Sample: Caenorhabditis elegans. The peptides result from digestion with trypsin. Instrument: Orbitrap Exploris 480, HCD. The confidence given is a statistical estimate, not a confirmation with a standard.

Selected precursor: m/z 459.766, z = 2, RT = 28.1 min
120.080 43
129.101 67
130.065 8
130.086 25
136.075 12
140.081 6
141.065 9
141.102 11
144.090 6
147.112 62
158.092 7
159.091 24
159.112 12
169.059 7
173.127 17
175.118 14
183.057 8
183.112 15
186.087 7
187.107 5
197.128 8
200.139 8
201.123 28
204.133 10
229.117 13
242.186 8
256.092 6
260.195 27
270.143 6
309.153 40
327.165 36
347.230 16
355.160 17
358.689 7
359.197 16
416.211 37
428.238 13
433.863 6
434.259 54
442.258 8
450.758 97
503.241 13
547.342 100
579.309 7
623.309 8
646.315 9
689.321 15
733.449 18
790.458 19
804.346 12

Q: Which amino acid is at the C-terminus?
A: Lysine [K].

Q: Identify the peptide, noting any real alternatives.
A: QGSVLSSLK - 99%

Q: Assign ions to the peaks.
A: 147.112 [y(1)]; 260.195 [y(2)]; 347.230 [y(3)]; 434.259 [y(4)]; 547.342 [y(5)]; 733.449 [y(7)]; 790.458 [y(8)]; 186.087 [b(2)]; 129.101 [y(1)-H2O]; 130.086 [y(1)-NH3]; 242.186 [y(2)-H2O]; 169.059 [b(2)-NH3]; 256.092 [b(3)-NH3]; 355.160 [b(4)-NH3]; 158.092 [a(2)]; 450.758 [prec-H2O^2]; 159.112 [internal-SV-CO]; 173.127 [internal-LS-CO]; 183.112 [internal-LS-H2O]; 187.107 [internal-SV]; 201.123 [internal-LS]

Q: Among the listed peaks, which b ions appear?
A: b2.

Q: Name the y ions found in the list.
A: y1, y2, y3, y4, y5, y7 and y8.

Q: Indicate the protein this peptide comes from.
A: Stromal interaction molecule 1 (stim-1, G5EF60), residues 330 to 338.

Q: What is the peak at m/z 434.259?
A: Peak at m/z 434.259, assigned y(4): the last 4 residues (SSLK), charge 1+.